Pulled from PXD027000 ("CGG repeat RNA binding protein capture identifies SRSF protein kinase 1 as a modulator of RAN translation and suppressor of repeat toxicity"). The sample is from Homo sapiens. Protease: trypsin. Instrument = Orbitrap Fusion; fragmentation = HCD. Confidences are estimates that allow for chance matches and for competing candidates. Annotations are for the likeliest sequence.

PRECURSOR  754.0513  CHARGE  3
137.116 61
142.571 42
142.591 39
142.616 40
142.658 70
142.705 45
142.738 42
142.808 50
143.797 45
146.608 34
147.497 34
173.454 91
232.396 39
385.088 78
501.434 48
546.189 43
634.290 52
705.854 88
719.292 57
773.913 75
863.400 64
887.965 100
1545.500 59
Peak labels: 863.400 [y6] | 705.854 [y12(2+)] | 773.913 [y13(2+) +K(+8)] | 887.965 [y15(2+) +LD]
Call: EDLQLDK(+8)PASGVK(+8)EEWYAR(+10) (confidence 0.60); alternatively anything else (confidence 0.40)